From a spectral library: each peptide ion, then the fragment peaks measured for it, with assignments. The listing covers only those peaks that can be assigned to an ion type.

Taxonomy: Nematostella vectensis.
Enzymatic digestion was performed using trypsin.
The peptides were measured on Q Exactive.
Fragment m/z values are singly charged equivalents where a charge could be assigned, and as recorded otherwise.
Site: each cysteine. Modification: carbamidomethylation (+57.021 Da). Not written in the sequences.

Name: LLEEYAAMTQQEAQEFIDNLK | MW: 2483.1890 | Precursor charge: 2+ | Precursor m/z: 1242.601
peak_mz	Int. %	Ion
199.181	15	a2
227.176	16	b2
243.134	10	int. LE
356.217	15	b3
372.175	14	int. LEE
374.241	14	y3
422.158	13	int. EEY
485.263	12	b4
489.268	36	y4
535.239	12	int. LEEY
602.353	18	y5
719.358	16	b6
749.419	30	y6
790.395	32	b7
878.473	13	y7
921.446	14	b8
989.503	19	y8-NH3
1006.513	20	y8
1077.558	34	y9
1206.605	27	y10
1334.659	27	y11
1445.677	13	y12-NH3
1462.723	29	y12
1563.768	100	y13
1694.814	72	y14
1765.826	14	y15
1836.876	12	y16
END
Estimated probability: 0.99

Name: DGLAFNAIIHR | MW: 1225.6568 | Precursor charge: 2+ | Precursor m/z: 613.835
peak_mz	Int. %	Ion
86.097	100	immonium L/I
110.072	17	immonium H
120.081	21	immonium F
173.056	6	b2
175.119	25	y1
251.149	5	int. IH
258.145	18	a3
286.139	45	b3
312.179	15	y2
357.177	14	b4
425.263	18	y3
538.347	14	y4
609.384	19	y5
723.432	28	y6
870.493	53	y7
941.531	44	y8
END
Estimated probability: 0.99